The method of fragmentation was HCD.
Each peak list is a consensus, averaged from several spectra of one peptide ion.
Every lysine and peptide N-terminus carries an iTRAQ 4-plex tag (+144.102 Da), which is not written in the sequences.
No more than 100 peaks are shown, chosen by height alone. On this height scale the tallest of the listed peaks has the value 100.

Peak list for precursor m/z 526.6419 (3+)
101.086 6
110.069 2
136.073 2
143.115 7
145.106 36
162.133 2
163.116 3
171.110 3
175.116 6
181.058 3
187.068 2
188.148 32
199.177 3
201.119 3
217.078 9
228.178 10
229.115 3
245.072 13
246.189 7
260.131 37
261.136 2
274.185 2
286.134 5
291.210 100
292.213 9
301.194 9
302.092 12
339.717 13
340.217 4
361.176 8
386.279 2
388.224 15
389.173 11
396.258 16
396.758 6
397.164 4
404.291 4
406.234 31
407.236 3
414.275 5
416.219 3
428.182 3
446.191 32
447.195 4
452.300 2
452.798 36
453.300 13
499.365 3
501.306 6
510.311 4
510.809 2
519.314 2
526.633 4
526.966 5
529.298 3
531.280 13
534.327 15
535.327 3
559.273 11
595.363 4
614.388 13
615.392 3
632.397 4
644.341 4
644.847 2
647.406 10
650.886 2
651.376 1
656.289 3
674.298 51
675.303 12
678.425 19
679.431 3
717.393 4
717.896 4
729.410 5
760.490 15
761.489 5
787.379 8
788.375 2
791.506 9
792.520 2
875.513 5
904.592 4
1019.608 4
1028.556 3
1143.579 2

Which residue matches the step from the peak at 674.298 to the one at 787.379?
A difference of 113.081 is observed; it matches leucine or isoleucine (L/I), residue mass 113.084.

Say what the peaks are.
143.12 internal GI-28, 145.11 cleaved tag, 171.11 internal GI, 187.07 internal EG, 201.12 internal ID-28, 229.12 internal ID, 260.13 b1, 261.14 b1 13C, 274.19 y1-17, 286.13 internal GID, 291.21 y1, 292.21 y1 13C, 339.72 y3^2+, 340.22 y3^2+ 13C, 361.18 a2, 386.28 internal LK, 388.22 y2-18, 389.17 b2, 396.26 y4^2+, 396.76 y4^2+ 13C, 406.23 y2, 407.24 y2 13C, 428.18 b3-18, 446.19 b3, 447.20 b3 13C, 452.80 y5^2+, 453.30 y5^2+ 13C, 499.37 internal LLK, 501.31 y6-18^2+, 510.31 y6^2+, 510.81 y6^2+ 13C, 526.63 precursor^3+, 526.97 precursor^3+ 13C, 531.28 a4, 559.27 b4, 595.36 y8^2+, 614.39 internal DLLK, 615.39 internal DLLK 13C, 644.34 b9^2+, 644.85 b9^2+ 13C, 656.29 b5-18, 674.30 b5, 675.30 b5 13C, 678.43 y3, 679.43 y3 13C, 787.38 b6, 788.38 b6 13C, 791.51 y4, 792.52 y4 13C, 904.59 y5, 1019.61 y6

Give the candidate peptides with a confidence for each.
DEGIDLLKDK (confidence 0.99)

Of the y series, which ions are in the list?
y1, y2, y3, y4, y5, y6 and y8.

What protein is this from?
Heat shock 70 kDa protein 7, chloroplastic (HSP70-7, Q9LTX9), residues 318 to 327; it is shared, with other genes numbering 1.